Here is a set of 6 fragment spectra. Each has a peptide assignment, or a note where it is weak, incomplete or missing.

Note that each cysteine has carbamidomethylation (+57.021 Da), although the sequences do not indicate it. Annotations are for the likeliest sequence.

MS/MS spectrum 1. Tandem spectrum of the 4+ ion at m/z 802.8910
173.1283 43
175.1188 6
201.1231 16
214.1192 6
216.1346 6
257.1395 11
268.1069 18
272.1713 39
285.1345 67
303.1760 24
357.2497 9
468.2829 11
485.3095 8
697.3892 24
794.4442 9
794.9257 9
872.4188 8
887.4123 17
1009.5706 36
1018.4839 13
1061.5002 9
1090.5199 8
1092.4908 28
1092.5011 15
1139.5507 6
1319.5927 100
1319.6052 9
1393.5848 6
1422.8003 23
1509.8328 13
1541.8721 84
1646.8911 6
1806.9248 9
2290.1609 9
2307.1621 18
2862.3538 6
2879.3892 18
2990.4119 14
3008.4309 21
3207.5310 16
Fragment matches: 357.2497 = y3, 485.3095 = y4, 697.3892 = y6, 1009.5706 = y9, 1422.8003 = y13, 1509.8328 = y14, 1646.8911 = y15, 1806.9248 = y16, 1090.5199 = y19^2, 2879.3892 = y25, 3008.4309 = y26, 201.1231 = b2, 468.2829 = y4-NH3, 2862.3538 = y25-NH3, 2990.4119 = y26-H2O, 173.1283 = a2
Candidate sequences:
1) SLENETLNKEEDCHSPTSKPSKPDQPLK: 90%
Modified residues: only the fixed ones; Theoretical neutral mass: 3207.5354 Da; Precursor error: -0.2 ppm; Species: Cricetulus griseus

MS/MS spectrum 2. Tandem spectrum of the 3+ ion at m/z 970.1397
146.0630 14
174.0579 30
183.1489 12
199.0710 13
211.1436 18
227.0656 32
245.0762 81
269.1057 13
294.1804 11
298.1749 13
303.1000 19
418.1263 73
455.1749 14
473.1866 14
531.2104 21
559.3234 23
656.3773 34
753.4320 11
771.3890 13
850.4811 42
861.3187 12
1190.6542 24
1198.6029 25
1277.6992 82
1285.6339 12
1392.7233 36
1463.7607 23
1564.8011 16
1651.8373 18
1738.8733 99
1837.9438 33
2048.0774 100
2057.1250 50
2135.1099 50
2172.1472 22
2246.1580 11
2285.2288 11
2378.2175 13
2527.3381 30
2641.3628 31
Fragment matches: 294.1804 = y2, 559.3234 = y5, 656.3773 = y6, 753.4320 = y7, 850.4811 = y8, 1190.6542 = y11, 1277.6992 = y12, 1392.7233 = y13, 1463.7607 = y14, 1564.8011 = y15, 1651.8373 = y16, 1738.8733 = y17, 1837.9438 = y18, 2048.0774 = y20, 2135.1099 = y21, 174.0579 = b1, 303.1000 = b2, 418.1263 = b3, 531.2104 = b4, 2246.1580 = y22-NH3, 146.0630 = a1, 183.1489 = internal-PL-CO, 211.1436 = internal-PL, 227.0656 = internal-ED-H2O, 245.0762 = internal-ED, 298.1749 = internal-SPL, 473.1866 = internal-EDLD
Candidate sequences:
1) [Acetyl]-MEDLDQSPLVSSTADSPSRPPPPPAFK: 99%
Modified residues: acetylation on the N-terminus; Theoretical neutral mass: 2907.3960 Da; Precursor error: +0.4 ppm; Species: Cricetulus griseus

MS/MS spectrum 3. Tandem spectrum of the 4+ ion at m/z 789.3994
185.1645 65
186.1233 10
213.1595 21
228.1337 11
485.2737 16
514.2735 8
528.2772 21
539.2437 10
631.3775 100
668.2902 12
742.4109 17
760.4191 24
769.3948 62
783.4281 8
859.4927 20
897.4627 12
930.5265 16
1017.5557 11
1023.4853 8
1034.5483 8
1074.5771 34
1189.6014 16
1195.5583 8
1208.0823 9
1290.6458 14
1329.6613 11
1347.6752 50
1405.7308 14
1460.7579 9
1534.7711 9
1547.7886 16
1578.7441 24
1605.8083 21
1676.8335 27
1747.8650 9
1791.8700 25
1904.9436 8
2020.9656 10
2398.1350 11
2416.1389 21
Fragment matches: 631.3775 = y6, 760.4191 = y7, 859.4927 = y8, 930.5265 = y9, 1017.5557 = y10, 1074.5771 = y11, 1189.6014 = y12, 1290.6458 = y13, 1347.6752 = y14, 1460.7579 = y15, 1547.7886 = y16, 1676.8335 = y17, 1747.8650 = y18, 1208.0823 = y24^2, 213.1595 = b2, 742.4109 = y7-H2O, 2398.1350 = y24-NH3, 185.1645 = a2, 186.1233 = internal-GK, 228.1337 = internal-LGG, 485.2737 = internal-PGTTK, 539.2437 = internal-PPSQE, 668.2902 = internal-PPSQEE
Candidate sequences:
1) VLGGLGKDPPSQEEAESLGTDGSAVEPGTTKK: 99%
Modified residues: none; Theoretical neutral mass: 3153.5677 Da; Precursor error: +0.2 ppm; Species: Cricetulus griseus

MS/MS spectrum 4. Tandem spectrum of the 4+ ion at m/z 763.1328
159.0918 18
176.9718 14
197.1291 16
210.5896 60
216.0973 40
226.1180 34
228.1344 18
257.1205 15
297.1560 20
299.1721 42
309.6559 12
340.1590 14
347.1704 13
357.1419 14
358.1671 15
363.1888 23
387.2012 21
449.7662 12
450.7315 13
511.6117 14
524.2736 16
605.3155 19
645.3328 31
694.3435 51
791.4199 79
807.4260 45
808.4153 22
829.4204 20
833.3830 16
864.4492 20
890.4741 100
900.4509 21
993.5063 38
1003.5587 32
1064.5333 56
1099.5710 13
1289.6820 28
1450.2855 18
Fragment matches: 363.1888 = y3, 694.3435 = y6, 807.4260 = y7, 993.5063 = y8, 1064.5333 = y9, 645.3328 = y11^2, 216.0973 = b2, 358.1671 = b4, 829.4204 = b8, 900.4509 = b9, 340.1590 = b4-H2O, 297.1560 = internal-PQA, 299.1721 = internal-VQA, 347.1704 = internal-QAF, 387.2012 = internal-WLS, 159.0918 = imm(W)
Candidate sequences:
1) SQAAMLVQAFAAVEAGQSPQAWLSMLTDK: 90%
Modified residues: none; Theoretical neutral mass: 3048.5049 Da; Precursor error: -0.9 ppm

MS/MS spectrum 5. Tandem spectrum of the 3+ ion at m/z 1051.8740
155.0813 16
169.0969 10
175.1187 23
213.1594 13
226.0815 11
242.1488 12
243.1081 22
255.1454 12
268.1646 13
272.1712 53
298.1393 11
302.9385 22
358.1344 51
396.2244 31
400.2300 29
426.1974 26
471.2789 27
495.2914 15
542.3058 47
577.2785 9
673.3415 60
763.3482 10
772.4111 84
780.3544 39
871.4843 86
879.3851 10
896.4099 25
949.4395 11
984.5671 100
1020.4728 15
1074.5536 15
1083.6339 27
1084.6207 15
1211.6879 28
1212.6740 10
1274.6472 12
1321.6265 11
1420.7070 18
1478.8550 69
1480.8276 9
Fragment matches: 175.1187 = y1, 272.1712 = y2, 400.2300 = y3, 542.3058 = y5, 673.3415 = y6, 772.4111 = y7, 871.4843 = y8, 984.5671 = y9, 1083.6339 = y10, 1211.6879 = y11, 1478.8550 = y14, 243.1081 = b2, 358.1344 = b3, 896.4099 = b8, 255.1454 = y2-NH3, 226.0815 = b2-NH3, 879.3851 = b8-NH3, 155.0813 = internal-PG, 169.0969 = internal-PA, 213.1594 = internal-VL, 242.1488 = internal-LQ, 268.1646 = internal-PGL, 298.1393 = internal-PAE, 396.2244 = internal-PGLQ, 426.1974 = internal-PAEQ, 495.2914 = internal-PGLQV
Candidate sequences:
1) NQDLPAEQPGSFLYDPGLQVLVVMAAQPR: 99%
Modified residues: none; Theoretical neutral mass: 3152.5965 Da; Precursor error: +1.2 ppm; Species: Cricetulus griseus

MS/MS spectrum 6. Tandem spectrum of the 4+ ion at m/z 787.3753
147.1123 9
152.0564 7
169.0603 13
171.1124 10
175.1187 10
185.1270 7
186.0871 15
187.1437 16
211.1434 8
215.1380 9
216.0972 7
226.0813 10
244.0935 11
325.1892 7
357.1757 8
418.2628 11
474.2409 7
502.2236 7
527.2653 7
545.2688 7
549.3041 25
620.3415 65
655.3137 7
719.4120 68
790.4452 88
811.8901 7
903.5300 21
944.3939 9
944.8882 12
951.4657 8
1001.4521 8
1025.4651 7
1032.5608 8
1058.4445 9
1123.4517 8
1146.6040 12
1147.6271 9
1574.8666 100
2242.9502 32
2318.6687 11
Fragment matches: 147.1123 = y1, 418.2628 = y4, 549.3041 = y5, 620.3415 = y6, 719.4120 = y7, 790.4452 = y8, 903.5300 = y9, 1146.6040 = y11, 186.0871 = b2, 944.3939 = b16^2, 169.0603 = b2-NH3, 171.1124 = internal-AV, 185.1270 = internal-LA, 216.0972 = internal-QD-CO, 244.0935 = internal-QD, 357.1757 = internal-INE, 944.8882 = b16^2 M+1
Candidate sequences:
1) GQDM[Oxidation]ETEAHQNKLEEMINELAVAMTAVK: 50%
2) GQDMETEAHQNKLEEM[Oxidation]INELAVAMTAVK: 40%

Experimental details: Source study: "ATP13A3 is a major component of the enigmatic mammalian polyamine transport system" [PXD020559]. Material from Cricetulus griseus was analysed. Proteins were proteolysed with trypsin. These spectra were measured on Q Exactive HF. These are deconvoluted peaks, so an ion of higher charge, the precursor included, can appear at its 1+ m/z.